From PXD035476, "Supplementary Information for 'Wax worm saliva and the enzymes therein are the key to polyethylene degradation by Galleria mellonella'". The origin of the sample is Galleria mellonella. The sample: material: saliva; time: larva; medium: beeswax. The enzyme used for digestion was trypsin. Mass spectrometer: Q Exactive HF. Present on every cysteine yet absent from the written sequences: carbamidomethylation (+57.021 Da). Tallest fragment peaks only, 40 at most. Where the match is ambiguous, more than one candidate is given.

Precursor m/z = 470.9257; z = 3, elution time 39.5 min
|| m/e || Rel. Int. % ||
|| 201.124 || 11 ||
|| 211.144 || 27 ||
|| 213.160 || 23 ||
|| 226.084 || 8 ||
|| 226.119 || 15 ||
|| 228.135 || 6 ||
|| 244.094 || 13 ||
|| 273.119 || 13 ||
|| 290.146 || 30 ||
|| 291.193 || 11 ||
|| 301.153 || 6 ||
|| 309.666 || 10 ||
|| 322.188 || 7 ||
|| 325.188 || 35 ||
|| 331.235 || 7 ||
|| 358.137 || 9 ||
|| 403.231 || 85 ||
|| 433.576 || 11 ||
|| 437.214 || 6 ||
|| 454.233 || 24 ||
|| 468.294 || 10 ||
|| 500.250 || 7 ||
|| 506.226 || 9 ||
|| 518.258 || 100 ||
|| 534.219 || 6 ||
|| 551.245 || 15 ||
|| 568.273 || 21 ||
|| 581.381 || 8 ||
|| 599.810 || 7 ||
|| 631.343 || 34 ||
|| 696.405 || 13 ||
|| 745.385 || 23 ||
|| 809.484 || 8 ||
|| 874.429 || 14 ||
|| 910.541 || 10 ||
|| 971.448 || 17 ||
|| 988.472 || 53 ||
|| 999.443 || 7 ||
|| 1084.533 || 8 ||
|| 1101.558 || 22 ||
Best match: LVPLNENLDIDR
Confidence in the match: very high
Mods: none | Molecular formula: C61H103N17O21 | Calculated monoisotopic mass: 1409.7514 Da | Bond coverage: 9 of 11 | Measured neutral mass: 1409.755 Da | Order not fixed by the main ion series: L1-V2, D11-R12
What each peak is:
- 213.16: b2
- 226.08: internal-NE-H2O
- 228.14: internal-LN
- 244.09: internal-NE
- 273.12: y2-NH3
- 290.15: y2
- 325.19: internal-PLN
- 358.14: internal-NEN
- 403.23: y3
- 454.23: internal-PLNE
- 500.25: y4-H2O
- 518.26: y4
- 568.27: internal-PLNEN
- 599.81: y10 2+
- 631.34: y5
- 745.39: y6
- 874.43: y7
- 971.45: y8-NH3
- 988.47: y8
- 1084.53: y9-NH3
- 1101.56: y9
Another precursor seems to contribute: LPQYTLDLHAIK, 3+, precursor 471.27. Ions: b2 211.14, y3 331.24, y4 468.29, y5 581.38, y6 696.41, y7 809.48, y8 910.54